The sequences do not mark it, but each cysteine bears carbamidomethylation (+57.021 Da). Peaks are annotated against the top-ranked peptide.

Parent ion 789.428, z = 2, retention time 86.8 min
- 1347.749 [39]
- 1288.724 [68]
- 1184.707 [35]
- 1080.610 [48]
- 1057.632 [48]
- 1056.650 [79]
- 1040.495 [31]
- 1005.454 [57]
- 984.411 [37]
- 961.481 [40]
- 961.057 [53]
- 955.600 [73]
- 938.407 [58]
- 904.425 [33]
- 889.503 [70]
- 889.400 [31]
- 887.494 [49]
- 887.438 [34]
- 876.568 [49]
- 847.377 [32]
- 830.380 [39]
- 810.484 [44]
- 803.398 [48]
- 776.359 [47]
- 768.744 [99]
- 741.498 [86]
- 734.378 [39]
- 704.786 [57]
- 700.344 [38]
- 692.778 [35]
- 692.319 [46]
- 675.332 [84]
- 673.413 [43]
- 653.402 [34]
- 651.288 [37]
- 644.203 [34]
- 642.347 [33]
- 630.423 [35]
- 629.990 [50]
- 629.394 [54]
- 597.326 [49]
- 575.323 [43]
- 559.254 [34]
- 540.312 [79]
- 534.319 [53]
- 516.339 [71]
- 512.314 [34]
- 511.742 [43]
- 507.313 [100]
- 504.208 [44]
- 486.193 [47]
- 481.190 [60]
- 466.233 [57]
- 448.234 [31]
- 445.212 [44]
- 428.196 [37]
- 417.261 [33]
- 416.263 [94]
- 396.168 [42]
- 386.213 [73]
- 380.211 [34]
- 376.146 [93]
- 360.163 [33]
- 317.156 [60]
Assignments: 376.146 (b3-18); 416.263 (y4); 504.208 (b4-18); 741.498 (y7); 955.600 (y9); 1056.650 (y10); 1184.707 (y11); 1347.749 (y12)
Match: ETYQTDVLLVAIGR
ID confidence: 0.90
Theoretical neutral mass: 1576.8461 Da
Bonds covered: 6 of 13
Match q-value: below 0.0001
Species: Schizosaccharomyces pombe
Observed mass: 1576.841 Da
Residues whose order the peaks leave open: E1-T2, D6-V7, L8-V10, A11-R14

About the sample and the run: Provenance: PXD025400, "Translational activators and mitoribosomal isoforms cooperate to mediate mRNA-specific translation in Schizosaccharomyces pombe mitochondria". The sample material stems from Schizosaccharomyces pombe 927. Experimental condition: material: mitochondria; extract: anti-cMyc immunoprecipitate. Digestion protease: trypsin. Note that the instrument was timsTOF Pro.